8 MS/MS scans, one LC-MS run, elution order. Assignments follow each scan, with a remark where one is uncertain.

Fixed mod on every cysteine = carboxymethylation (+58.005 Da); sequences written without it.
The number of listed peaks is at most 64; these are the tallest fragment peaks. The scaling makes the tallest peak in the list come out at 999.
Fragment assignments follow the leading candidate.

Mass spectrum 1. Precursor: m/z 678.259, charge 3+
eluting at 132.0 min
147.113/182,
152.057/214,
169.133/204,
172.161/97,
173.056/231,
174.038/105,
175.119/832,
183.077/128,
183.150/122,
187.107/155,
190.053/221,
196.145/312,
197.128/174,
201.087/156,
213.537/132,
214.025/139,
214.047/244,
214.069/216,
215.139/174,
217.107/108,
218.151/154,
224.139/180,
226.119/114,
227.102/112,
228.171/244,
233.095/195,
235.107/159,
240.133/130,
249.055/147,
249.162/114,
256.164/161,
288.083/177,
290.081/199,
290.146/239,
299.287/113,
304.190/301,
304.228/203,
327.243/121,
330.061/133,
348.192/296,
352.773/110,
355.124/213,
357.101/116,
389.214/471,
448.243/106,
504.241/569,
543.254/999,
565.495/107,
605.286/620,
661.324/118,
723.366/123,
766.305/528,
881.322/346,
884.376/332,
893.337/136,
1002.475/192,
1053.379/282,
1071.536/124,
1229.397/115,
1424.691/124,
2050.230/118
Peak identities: y1 at 175.119, y2 at 290.146, y3 at 389.214, y4 at 504.241, y5 at 605.286, y6 at 766.305, y9 at 1053.379, b2 at 228.171, internal N(deam)GD at 288.083
Candidate sequences:
* VKVCQCDSN(deam)GDCTDVDR picked at isotope +1 (prob. 80%)
* VKVCQ(deam)CDSNGDCTDVDR picked at isotope +1 (prob. 10%)

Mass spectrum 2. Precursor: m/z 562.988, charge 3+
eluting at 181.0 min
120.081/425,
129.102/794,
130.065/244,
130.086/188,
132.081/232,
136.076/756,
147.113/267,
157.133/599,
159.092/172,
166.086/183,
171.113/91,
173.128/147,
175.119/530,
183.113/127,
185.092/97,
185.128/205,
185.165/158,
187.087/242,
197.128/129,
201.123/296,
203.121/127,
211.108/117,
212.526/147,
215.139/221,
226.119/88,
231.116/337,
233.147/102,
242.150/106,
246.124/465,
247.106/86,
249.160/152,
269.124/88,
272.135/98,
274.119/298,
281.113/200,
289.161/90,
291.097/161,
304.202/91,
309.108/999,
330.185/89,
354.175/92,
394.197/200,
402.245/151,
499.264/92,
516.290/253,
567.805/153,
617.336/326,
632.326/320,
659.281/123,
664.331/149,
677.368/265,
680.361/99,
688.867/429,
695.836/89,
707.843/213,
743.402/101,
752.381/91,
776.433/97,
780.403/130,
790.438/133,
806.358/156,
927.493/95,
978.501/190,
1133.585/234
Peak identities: y1 at 147.113, y10 at 1133.585, b2 at 185.128, y1-H2O at 129.102, y1-NH3 at 130.086, y6-H2O++ at 330.185, y13-NH3++ at 743.402, a2 at 157.133
Candidate sequences:
* ALQLKPVCVSDSLKK (prob. 40%)

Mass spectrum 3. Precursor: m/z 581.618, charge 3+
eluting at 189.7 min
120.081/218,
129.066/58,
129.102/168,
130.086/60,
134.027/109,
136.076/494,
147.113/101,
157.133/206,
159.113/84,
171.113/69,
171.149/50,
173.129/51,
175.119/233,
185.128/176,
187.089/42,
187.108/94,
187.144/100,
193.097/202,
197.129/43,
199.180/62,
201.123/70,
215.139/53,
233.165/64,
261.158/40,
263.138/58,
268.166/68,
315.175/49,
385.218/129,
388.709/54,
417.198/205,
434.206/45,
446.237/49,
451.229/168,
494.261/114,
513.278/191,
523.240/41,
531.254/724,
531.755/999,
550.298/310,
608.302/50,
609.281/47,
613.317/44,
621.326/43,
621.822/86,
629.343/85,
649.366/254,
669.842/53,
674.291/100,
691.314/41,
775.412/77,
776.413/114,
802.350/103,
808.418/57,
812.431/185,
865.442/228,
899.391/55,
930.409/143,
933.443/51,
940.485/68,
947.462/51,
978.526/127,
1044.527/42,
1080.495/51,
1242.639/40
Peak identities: y1 at 175.119, y3 at 451.229, y4 at 550.298, y5 at 649.366, y6 at 812.431, y7 at 940.485, b3 at 385.218, b4 at 513.278, b5 at 674.291, b6 at 802.350, b7 at 930.409, y3-NH3 at 434.206, imm. F at 120.081, imm. Y at 136.076
Candidate sequences:
* RLDQCQQYVVFER picked at isotope +1 (prob. 99%)
Calculated mass: 1740.8254 Da
Bond coverage: 9 of 12
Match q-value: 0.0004

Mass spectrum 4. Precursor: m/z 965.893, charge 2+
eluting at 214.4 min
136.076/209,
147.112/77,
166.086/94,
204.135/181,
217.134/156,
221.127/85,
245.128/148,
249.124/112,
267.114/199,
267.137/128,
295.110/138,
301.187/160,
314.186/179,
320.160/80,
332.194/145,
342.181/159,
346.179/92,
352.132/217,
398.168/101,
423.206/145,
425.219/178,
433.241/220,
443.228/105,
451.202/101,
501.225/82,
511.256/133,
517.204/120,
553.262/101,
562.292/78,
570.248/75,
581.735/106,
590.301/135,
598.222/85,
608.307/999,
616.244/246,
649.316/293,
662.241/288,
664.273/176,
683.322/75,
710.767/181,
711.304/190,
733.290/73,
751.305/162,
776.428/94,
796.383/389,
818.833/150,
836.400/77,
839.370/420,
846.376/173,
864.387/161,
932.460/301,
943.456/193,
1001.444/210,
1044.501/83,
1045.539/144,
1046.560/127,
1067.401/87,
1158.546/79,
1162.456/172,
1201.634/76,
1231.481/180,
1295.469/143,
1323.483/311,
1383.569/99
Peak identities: y1 at 166.086, y2 at 267.137, y4 at 511.256, y5 at 608.307, y8 at 1067.401, b4 at 517.204, b5 at 664.273, b6 at 751.305, b7 at 864.387, b8 at 1001.444, b8++ at 501.225, b9 at 1162.456, b9++ at 581.735, b10 at 1323.483, b10++ at 662.241, b11++ at 710.767, y2-H2O at 249.124, y5-H2O at 590.301, b6-H2O at 733.290, b7-H2O at 846.376, internal PPF at 342.181, internal PFT at 346.179, internal PPFT at 443.228, imm. Y at 136.076
Candidate sequences:
* YSEHFSIHCCPPFTF (prob. 99%)
Calculated mass: 1929.7702 Da
Bond coverage: 10 of 14
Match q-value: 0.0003

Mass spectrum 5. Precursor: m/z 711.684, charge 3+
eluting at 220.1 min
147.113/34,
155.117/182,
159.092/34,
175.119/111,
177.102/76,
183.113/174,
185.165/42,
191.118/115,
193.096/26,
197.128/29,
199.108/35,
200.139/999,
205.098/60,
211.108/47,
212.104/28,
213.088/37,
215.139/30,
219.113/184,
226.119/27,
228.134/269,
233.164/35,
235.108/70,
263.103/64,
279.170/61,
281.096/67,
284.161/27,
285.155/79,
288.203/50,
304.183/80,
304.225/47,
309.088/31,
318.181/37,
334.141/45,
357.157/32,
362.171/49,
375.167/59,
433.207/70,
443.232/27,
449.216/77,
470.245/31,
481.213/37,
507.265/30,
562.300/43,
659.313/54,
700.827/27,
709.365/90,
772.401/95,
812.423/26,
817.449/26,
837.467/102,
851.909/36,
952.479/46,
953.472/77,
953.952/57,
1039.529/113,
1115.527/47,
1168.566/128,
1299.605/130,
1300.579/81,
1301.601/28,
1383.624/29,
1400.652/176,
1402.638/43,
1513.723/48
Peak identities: y1 at 175.119, y2 at 288.203, y3 at 449.216, y4 at 562.300, y5 at 709.365, y6 at 837.467, y7 at 952.479, y8 at 1039.529, y9 at 1168.566, y10 at 1299.605, y11 at 1400.652, y11++ at 700.827, y12 at 1513.723, y16++ at 953.472, b2 at 228.134, b3 at 285.155, y11-NH3 at 1383.624, b2-NH3 at 211.108, a2 at 200.139, internal GF-CO at 177.102, internal TL-H2O at 197.128, internal GF at 205.098, internal TL at 215.139, internal FS at 235.108, internal IGF at 318.181
Candidate sequences:
* NIGFSTLTMESDKFICIR (prob. 99%)
Calculated mass: 2132.0282 Da
Bond coverage: 14 of 17
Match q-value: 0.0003

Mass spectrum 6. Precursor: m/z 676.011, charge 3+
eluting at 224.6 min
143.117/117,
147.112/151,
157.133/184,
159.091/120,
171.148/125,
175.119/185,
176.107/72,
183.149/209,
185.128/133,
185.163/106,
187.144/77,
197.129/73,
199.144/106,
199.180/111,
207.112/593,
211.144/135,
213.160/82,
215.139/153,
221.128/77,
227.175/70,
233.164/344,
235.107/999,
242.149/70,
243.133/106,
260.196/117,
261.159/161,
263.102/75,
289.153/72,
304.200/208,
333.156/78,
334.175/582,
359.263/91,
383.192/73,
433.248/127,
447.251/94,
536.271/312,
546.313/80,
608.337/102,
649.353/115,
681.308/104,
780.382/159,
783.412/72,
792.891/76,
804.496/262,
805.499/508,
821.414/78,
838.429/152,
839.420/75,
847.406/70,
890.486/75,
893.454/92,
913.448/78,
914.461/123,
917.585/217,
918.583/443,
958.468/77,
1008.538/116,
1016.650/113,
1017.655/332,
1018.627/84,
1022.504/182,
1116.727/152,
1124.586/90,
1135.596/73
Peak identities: y1 at 147.112, y4++ at 261.159, y5 at 608.337, y7 at 838.429, y9 at 1008.538, y7-NH3 at 821.414, b4-H2O at 383.192
Candidate sequences:
* EGTIGDM(ox)ALLGITESFQVK picked at isotope +1 (prob. 55%)

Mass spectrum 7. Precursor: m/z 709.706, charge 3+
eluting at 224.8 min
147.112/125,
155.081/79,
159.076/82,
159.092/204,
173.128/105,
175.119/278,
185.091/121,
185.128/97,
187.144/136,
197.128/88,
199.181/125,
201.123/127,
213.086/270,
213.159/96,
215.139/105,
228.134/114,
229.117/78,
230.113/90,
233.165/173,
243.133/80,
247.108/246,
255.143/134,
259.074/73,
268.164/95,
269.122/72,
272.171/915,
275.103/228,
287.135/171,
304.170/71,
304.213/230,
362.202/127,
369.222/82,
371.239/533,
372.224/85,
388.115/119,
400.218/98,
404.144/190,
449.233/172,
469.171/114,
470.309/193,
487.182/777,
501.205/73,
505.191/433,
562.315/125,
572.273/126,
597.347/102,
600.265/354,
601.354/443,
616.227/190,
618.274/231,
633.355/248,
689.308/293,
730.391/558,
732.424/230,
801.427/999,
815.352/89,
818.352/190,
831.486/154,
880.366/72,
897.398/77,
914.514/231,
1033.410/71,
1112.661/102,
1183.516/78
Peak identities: y1 at 147.112, y3 at 362.202, y4 at 449.233, y5 at 562.315, y6 at 633.355, y7 at 732.424, y8 at 831.486, y11 at 1112.661, b2 at 159.076, b3 at 230.113, b4 at 287.135, b5 at 400.218, b12 at 1183.516, b4-H2O at 269.122, a5 at 372.224
Candidate sequences:
* SAAGLPCEIDPALVVALSSQK (prob. 90%)
Calculated mass: 2126.0929 Da
Bond coverage: 13 of 20
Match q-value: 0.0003

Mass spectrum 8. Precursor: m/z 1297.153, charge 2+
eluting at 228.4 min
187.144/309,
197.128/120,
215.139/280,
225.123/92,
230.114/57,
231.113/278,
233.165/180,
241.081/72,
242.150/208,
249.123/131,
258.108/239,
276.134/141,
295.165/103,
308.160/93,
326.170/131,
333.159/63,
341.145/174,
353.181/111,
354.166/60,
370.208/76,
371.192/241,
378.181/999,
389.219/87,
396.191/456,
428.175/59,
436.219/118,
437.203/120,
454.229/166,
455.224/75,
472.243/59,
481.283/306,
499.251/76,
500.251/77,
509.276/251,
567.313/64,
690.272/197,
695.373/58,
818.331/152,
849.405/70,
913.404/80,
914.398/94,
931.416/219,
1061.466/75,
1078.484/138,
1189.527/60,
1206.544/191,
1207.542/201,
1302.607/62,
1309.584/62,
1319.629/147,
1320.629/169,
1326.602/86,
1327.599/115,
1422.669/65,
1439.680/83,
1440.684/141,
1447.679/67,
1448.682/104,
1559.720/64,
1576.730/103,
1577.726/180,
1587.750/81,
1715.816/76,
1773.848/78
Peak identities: y2 at 295.165, b2 at 249.123, b3 at 396.191, b4 at 509.276, b7 at 849.405, b11 at 1326.602, b12 at 1439.680, b2-H2O at 231.113, b3-H2O at 378.181, b11-NH3 at 1309.584, b12-NH3 at 1422.669, a4 at 481.283, internal IPD at 326.170, internal PDQ at 341.145, internal LQE-H2O at 353.181, internal QLQ at 370.208, internal LQE at 371.192, internal QLF at 389.219, internal PDQS at 428.175, internal IPDQ at 454.229, internal QEIT at 472.243, internal QLQE at 499.251, internal PDQSFD at 690.272, b11 iso1 at 1327.599, b12 iso1 at 1440.684
Candidate sequences:
* FTFIPDQSFDQLFQLQEITLY (prob. 90%)
Calculated mass: 2592.2788 Da
Bond coverage: 7 of 20
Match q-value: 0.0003

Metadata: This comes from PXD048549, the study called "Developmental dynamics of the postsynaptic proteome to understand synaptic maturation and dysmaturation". The study covers Callithrix jacchus and Mus musculus. The study tracks how the protein composition of the postsynaptic density changes during brain development in mice (2 to 12 weeks) and common marmosets (0 to 24 months) using label-free proteomics of purified postsynaptic density fractions. This dataset holds a single marmoset brain run, so it supports no within-dataset comparison. Recorded for this sample: health: normal; time: adult; extract: postsynaptic density fraction. Protein digestion was performed with trypsin. Fragmentation by HCD; spectra measured on Q Exactive HF-X.